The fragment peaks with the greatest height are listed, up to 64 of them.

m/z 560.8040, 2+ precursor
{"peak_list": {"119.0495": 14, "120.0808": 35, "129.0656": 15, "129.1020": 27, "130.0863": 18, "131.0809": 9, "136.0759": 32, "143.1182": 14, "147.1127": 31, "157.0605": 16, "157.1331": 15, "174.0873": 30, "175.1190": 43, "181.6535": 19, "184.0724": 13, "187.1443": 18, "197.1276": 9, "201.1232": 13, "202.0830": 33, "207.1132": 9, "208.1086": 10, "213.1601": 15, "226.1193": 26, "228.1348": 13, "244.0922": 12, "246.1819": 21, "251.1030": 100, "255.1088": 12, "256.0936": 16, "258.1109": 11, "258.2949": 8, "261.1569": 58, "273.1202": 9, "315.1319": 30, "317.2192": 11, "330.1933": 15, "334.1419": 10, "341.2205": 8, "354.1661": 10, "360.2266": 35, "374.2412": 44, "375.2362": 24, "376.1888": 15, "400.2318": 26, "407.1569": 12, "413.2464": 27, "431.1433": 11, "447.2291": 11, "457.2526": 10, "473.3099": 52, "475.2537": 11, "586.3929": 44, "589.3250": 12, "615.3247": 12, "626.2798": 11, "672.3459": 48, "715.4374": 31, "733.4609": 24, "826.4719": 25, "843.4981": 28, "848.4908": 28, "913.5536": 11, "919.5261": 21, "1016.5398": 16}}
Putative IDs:
- NSADFLVINK | 99%
Modifications: none
Formula: C50H81N13O16
Theoretical neutral mass: 1119.5924 Da
Explained intensity: 40%
Bond coverage: 8 of 9
Protein match: Siderophore exporter MmpL5 (mmpL5, P9WJV1)
Position in protein: 458-467
Precursor neutral mass: 1119.593 Da
Order not shown by the fragments: N1-S2
Explained peaks:
120.0808  immonium F
129.1020  y1-H2O
130.0863  y1-NH3
147.1127  y1
174.0873  a2
184.0724  b2-H2O
202.0830  b2
255.1088  b3-H2O
256.0936  b3-NH3
261.1569  y2
273.1202  b3
334.1419  internal ADF
360.2266  internal FLV
374.2412  y3
376.1888  internal DFL
473.3099  y4
475.2537  internal DFLV
586.3929  y5
733.4609  y6
848.4908  y7
919.5261  y8

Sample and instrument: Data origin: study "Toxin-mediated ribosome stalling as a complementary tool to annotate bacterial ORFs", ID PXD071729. Origin (species): Mycobacterium tuberculosis H37Rv. Enzyme used for proteolysis: trypsin. These spectra were measured on Orbitrap Eclipse.